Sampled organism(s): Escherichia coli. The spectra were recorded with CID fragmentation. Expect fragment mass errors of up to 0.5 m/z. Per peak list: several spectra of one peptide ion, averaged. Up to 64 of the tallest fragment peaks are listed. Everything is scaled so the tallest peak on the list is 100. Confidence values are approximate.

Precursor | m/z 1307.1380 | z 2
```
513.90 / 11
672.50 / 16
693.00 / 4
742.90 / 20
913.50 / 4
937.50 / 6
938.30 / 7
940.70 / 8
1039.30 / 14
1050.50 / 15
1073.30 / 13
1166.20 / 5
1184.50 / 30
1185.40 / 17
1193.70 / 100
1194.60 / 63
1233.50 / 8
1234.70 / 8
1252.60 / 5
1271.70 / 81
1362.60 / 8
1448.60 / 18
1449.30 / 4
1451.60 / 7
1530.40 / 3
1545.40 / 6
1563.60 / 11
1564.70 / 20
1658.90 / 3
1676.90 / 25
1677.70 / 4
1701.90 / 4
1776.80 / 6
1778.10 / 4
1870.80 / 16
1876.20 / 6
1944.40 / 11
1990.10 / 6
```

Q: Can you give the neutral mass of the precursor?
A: The calculation (m/z − 1.00728) × 2 returns 2612.261 Da.

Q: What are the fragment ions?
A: 513.90 [y_4] | 913.50 [y_9] | 1073.30 [y_10 +C(cam)] | 1233.50 [y_11 +C(cam)] | 1448.60 [y_13 +SQ] | 1563.60 [y_14 +D] | 1676.90 [y_15 +L] | 1990.10 [y_18 +LTV] | 1193.70 [y_22^2+] | 937.50 [b_9] | 1050.50 [b_10 +L] | 1252.60 [b_12 +DS] | 1870.80 [b_17] | 1545.40 [y_14-H2O] | 1184.50 [y_22-H2O^2+] | 1362.60 [b_13-H2O] | 672.50 [y_6 or y_12-H2O^2+]

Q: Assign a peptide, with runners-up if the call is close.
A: NIPGLELTVLDSQC(cam)C(cam)GIAGTYGFK
Conf.: confident
Lower-ranked matches: n/a

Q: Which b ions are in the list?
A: b9, b10, b12 and b17.

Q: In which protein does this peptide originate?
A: Anaerobic glycerol-3-phosphate dehydrogenase subunit C (glpC, P0A996), residues 316 to 339.

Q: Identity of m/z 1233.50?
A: For m/z 1233.50, the assignment is y_11: the last 11 residues (CCGIAGTYGFK), charge 1+.